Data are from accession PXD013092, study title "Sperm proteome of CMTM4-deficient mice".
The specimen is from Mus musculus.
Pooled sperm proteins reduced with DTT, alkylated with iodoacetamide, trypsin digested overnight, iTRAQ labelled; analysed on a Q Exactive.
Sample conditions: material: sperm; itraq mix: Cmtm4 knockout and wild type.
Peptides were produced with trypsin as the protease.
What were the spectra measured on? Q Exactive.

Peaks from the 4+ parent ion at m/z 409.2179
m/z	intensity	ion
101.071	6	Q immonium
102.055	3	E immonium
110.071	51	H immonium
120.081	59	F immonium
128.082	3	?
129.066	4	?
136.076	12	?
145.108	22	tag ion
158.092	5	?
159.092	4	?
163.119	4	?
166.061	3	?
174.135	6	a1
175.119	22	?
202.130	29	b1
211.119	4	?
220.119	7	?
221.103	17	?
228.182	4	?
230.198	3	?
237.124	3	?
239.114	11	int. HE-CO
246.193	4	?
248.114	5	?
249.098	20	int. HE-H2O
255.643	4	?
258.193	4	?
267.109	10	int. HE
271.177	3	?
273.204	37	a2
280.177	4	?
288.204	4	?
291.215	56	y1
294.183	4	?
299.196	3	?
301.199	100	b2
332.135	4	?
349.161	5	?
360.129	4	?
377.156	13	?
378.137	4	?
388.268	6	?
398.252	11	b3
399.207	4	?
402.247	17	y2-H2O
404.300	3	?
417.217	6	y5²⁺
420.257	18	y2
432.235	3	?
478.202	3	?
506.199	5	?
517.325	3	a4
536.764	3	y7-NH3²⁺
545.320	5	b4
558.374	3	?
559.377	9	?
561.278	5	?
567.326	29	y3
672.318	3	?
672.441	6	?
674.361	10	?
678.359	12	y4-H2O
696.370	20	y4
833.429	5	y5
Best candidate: (+144.10)-GVPFQQHEFEK(+144.10)
Match probability: 99%
Elemental formula: C70[13C]6H112N18[15N]2O20
Bond coverage: 9 of 10
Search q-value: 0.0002
Protein's organism: Mus musculus
Residues whose order the peaks leave open: none